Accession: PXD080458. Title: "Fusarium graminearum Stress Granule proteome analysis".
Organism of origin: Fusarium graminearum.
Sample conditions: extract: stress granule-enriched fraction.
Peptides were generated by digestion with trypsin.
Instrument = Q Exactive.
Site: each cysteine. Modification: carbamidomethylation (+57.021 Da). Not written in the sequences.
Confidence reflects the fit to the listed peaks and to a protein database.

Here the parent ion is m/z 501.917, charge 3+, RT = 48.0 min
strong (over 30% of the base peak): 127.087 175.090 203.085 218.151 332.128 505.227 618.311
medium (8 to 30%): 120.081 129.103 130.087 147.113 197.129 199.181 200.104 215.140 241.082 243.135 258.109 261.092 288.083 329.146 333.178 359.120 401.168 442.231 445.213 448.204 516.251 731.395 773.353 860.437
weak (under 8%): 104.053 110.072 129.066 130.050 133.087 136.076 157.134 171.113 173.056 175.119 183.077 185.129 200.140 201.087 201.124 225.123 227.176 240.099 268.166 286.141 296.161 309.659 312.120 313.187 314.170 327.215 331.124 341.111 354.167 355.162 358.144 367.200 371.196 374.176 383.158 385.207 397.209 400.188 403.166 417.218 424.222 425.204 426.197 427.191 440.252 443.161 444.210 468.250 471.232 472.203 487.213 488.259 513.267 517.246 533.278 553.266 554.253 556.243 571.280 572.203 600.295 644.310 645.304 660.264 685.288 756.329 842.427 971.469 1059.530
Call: AMELAQEIIGDDAK, confident, 99%
Formula: C63H106N16O24S
Monoisotopic mass: 1502.7287 Da
Intensity explained: 77%
Cleavages seen: 12 of 13
From protein: Uncharacterized protein (FUG_LOCUS122077, A0A4U9F712)
Protein positions: 331-344
Protein's organism: Gibberella zeae
Order not shown by the fragments: A1-M2
Peak assignments: y(6) (618.31), y(5) (505.23), a(2) (175.09), y(2) (218.15), b(3) (332.13), b(2) (203.09), y(1)-H2O (129.10), y(1) (147.11), y(3) (333.18), GDD internal (288.08), y(7) (731.40), AQ internal (200.10), EL-CO internal (215.14), b(4) (445.21), b(5) (516.25), AQE internal (329.15), GDDA internal (359.12), b(7) (773.35), QE internal (258.11), y(8) (860.44), IGDD internal (401.17), EL internal (243.14), y(1)-NH3 (130.09), ME internal (261.09), ELAQ internal (442.23), II-CO internal (199.18), y(4) (448.20), MEL internal (374.18), b(6) (644.31), LAQ internal (313.19), y(2)-H2O (200.14), ELA-H2O internal (296.16), LA internal (185.13), imm M (104.05), ELA internal (314.17), a(4) (417.22), a(5) (488.26), GD internal (173.06), y(6)-H2O (600.30), IGD internal (286.14), y(2)-NH3 (201.12), y(5)-H2O (487.21), QEI internal (371.20), y(10) (1059.53), y(6) 2+ (309.66), LA-CO internal (157.13), y(8)-H2O (842.43), EL-H2O internal (225.12), II internal (227.18), b(7)-NH3 (756.33), IG internal (171.11), y(9)-NH3 (971.47), QE-H2O internal (240.10)